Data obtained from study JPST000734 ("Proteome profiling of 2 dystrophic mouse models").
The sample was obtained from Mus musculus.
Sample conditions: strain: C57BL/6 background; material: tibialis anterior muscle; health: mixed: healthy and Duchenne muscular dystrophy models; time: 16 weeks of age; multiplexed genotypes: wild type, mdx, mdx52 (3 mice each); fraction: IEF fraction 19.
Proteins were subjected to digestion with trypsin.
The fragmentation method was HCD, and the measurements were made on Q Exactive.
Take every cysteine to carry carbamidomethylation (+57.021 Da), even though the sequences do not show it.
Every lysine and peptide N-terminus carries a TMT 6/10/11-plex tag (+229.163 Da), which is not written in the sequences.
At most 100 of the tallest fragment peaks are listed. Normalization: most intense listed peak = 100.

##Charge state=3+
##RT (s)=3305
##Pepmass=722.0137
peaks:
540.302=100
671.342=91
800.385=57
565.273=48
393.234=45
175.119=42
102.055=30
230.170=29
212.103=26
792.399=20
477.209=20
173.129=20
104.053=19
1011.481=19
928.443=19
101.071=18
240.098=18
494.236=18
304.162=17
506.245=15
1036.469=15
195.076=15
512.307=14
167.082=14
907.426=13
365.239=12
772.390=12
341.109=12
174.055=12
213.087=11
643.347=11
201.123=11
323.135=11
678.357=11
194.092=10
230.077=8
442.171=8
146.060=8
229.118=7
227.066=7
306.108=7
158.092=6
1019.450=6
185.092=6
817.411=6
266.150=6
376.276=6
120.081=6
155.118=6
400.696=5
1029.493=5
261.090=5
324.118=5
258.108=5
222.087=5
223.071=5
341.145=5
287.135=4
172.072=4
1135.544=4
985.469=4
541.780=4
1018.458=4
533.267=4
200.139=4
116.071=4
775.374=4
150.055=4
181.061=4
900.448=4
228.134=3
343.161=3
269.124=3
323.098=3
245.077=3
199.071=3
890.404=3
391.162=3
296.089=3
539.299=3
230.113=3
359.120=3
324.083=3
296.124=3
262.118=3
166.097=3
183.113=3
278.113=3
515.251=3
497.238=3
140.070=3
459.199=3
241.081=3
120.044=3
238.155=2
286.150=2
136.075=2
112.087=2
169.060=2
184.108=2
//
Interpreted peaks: 175.12 -> y1 +R, 304.16 -> y2 +E, 494.24 -> y3 +W[+3.9949], 565.27 -> y4 +A, 678.36 -> y5 +L, 792.40 -> y6 +N, 907.43 -> y7 +D, 1036.47 -> y8 +E, 1135.54 -> y9 +V, 393.23 -> b1 +Y, 540.30 -> b2 +F, 671.34 -> b3 +M, 800.39 -> b4 +E, 928.44 -> b5 +Q, 1029.49 -> b6 +T, 158.09 -> y1-NH3, 286.15 -> y2-H2O, 287.14 -> y2-NH3, 477.21 -> y3-NH3, 775.37 -> y6-NH3, 890.40 -> y7-NH3, 1018.46 -> y8-H2O, 1019.45 -> y8-NH3, 1011.48 -> b6-H2O, 365.24 -> a1, 512.31 -> a2, 643.35 -> a3, 772.39 -> a4, 900.45 -> a5, 173.13 -> int(TV-CO), 183.11 -> int(TV-H2O), 200.14 -> int(NL-CO), 201.12 -> int(TV), 212.10 -> int(QT-H2O), 227.07 -> int(ED-H2O), 228.13 -> int(NL), 229.12 -> int(VE), 230.08 -> int(DN), 230.11 -> int(QT), 240.10 -> int(EQ-H2O), 245.08 -> int(ED), 258.11 -> int(EQ), 261.09 -> int(ME), 262.12 -> int(AW[+3.9949]), 341.11 -> int(EDN-H2O), 343.16 -> int(DNL), 359.12 -> int(EDN), 391.16 -> int(AW[+3.9949]E), 101.07 -> imm Q, 102.06 -> imm E, 104.05 -> imm M, 112.09 -> imm R-NH3, 120.08 -> imm F, 136.08 -> imm Y, 230.17 -> whole tag
Rank 1: YFMEQTVEDNLAW[+3.9949]ER
How sure: strong, 90%
Modifications: oxidation to kynurenine on W13
Elemental formula: C93[13C]4H143N22[15N]O31S
Precursor mass error: +2.2 ppm
Intensity explained: 78%
Bond coverage: 14 of 14
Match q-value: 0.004
Protein: Myomesin 2 (Myom2, Q14BI5)
Species: Mus musculus